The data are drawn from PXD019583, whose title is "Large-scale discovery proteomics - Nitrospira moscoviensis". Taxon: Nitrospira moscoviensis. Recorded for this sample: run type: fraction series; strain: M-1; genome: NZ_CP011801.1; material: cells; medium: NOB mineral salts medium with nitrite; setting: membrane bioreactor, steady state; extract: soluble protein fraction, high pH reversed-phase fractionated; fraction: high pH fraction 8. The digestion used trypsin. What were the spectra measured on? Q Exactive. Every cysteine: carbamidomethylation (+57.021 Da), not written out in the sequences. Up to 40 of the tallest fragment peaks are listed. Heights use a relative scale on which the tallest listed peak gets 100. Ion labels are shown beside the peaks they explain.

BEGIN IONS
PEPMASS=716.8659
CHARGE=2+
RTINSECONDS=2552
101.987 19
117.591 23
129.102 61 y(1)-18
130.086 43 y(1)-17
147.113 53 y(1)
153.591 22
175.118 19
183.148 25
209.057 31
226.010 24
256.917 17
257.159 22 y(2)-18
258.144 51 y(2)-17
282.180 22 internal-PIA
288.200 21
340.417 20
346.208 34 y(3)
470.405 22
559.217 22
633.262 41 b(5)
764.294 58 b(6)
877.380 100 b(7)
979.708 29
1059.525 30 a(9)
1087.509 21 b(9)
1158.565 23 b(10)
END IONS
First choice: MRTEDMLPIAQK
Assignment confidence: 0.99
Modified residues: none
Elemental formula: C60H105N17O19S2
Calculated monoisotopic mass: 1431.7214 Da
Precursor error: -2.9 ppm
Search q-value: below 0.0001
Protein match: Pyruvate carboxylase subunit B (pycB, A0A0K2G978)
Position in protein: 64-75
Species: Nitrospira moscoviensis
Neutral mass: 1431.717 Da
Stretches of unproven order: M1-D5, P8-I9